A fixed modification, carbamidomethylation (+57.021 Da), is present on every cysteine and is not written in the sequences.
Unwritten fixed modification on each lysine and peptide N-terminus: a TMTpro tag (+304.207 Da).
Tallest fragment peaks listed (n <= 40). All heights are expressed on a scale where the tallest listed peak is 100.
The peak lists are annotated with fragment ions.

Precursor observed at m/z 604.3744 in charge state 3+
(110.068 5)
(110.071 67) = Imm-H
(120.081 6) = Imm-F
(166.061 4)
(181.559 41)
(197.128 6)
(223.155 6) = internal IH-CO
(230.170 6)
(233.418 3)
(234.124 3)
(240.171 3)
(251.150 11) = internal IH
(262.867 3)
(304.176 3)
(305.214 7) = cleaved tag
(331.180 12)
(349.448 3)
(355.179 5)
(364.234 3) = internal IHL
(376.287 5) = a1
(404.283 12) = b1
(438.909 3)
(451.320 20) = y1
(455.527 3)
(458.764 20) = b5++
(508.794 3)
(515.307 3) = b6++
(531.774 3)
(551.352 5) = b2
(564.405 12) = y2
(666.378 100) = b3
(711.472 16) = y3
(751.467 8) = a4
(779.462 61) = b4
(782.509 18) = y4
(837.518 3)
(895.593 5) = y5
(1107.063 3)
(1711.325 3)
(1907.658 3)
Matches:
* VFDIHLAFLK | high, 99%
Molecular formula: C76[13C]14H141N15[15N]4O19
Monoisotopic mass: 1810.1002 Da
Precursor error: +0.6 ppm
Intensity explained: 76%
Backbone bonds with an ion: 9 of 9
Residues whose order the peaks leave open: none

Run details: The sample was sourced from Homo sapiens. Sample conditions: strain: HEK293T; material: cell lysate; extract: DBIA-labelled cysteine peptides, streptavidin enrichment. Enzyme: trypsin. Data were collected with HCD fragmentation on Orbitrap Eclipse.